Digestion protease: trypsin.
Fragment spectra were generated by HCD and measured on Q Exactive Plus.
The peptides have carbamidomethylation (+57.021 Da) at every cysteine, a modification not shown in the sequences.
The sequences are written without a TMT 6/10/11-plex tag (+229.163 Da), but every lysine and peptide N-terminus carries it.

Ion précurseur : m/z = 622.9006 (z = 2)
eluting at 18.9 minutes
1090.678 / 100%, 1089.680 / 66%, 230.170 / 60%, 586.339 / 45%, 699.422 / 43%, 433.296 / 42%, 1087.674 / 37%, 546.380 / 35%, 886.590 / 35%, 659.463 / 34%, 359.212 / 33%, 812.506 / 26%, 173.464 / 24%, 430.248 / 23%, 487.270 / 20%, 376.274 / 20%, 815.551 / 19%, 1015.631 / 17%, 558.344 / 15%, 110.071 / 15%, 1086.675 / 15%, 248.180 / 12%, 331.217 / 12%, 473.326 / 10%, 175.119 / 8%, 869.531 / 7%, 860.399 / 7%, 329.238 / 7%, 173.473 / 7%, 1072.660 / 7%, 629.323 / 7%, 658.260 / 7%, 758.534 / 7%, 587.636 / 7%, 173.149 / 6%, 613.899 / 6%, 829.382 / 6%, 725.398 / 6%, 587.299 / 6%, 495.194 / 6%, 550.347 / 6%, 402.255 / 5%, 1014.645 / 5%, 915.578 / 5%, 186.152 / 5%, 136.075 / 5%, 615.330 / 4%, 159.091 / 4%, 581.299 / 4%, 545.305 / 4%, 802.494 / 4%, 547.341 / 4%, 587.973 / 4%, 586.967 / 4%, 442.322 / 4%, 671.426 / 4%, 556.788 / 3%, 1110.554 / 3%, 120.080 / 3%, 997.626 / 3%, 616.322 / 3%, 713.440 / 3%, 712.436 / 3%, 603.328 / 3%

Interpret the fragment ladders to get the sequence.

The neutral mass calculated from the precursor m/z 622.9006 and charge 2+ is 1243.787 Da.

y series, read from the C-terminus, beginning at water plus a proton (19.018):
y1 376.274: +357.256 = K(+229.16)
y2 433.296: +57.022 = G
y3 546.380: +113.084 = L/I
y4 659.463: +113.083 = L/I
y5 758.534: +99.071 = V
y6 815.551: +57.017 = G
y7 886.590: +71.039 = A
The whole peptide (MH+) lies 358.20 above the last y ion, matching E with the terminal +229.16

b ladder, starting at 1.007 for a proton, read from the N-terminus:
b1 359.212: +358.205 = E with the terminal +229.16
b2 430.248: +71.036 = A
b3 487.270: +57.022 = G
b4 586.339: +99.069 = V
b5 699.422: +113.083 = L/I
b6 812.506: +113.084 = L/I
b7 869.531: +57.025 = G
The gap from the last b ion to the whole peptide (MH+, less water) is 357.25, which corresponds to K(+229.16)

EAGVIIGK matches; calculated mass 1243.791 Da. Telling L from I takes more than these masses.

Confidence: 99%
Ions assigned:
376.274 y1
433.296 y2
546.380 y3
659.463 y4
758.534 y5
815.551 y6
886.590 y7
359.212 b1
430.248 b2
487.270 b3
586.339 b4
699.422 b5
812.506 b6
869.531 b7
331.217 a1
402.255 a2
558.344 a4
671.426 a5
613.899 parent-H2O^2+
230.170 cleaved tag